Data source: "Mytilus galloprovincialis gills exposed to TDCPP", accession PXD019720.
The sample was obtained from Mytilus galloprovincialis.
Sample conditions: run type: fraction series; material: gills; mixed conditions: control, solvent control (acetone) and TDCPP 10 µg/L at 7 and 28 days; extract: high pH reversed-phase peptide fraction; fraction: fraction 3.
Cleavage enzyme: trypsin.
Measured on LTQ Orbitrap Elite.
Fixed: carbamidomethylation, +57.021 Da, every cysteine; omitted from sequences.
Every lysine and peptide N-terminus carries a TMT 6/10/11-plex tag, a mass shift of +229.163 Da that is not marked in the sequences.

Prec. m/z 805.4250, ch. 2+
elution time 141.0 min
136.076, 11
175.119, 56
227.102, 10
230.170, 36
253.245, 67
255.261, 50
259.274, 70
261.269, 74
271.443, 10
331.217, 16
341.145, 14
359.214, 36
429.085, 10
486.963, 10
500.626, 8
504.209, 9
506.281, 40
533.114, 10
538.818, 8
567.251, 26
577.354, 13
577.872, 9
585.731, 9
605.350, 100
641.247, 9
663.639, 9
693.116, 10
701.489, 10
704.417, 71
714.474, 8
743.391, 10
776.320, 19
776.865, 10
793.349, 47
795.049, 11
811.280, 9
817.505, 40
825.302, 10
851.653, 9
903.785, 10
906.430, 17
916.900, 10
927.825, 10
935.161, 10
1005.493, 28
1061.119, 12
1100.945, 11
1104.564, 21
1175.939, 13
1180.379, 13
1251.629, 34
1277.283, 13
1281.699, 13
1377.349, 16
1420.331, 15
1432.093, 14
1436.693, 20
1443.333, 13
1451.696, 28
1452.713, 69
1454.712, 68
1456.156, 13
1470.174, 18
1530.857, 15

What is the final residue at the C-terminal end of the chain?
Arginine [R].

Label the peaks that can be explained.
Y immonium = 136.076 | y1 = 175.119 | whole tag = 230.170 | a1 = 331.217 | internal PEN = 341.145 | b1 = 359.214 | internal PENY = 504.209 | b2 = 506.281 | y4 = 567.251 | a3 = 577.354 | b3 = 605.350 | b4 = 704.417 | y6-17 = 776.320 | y6 = 793.349 | b5 = 817.505 | y7 = 906.430 | y8 = 1005.493 | y9 = 1104.564 | y10 = 1251.629

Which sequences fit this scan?
EFVVIPENYDR
P(correct): 0.99

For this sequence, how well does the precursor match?
Error in ppm: +0.2 (calculated m/z 805.4248).

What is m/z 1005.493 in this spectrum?
The ion observed at m/z 1005.493 is y8. It represents the last 8 residues (VIPENYDR), charge 1+.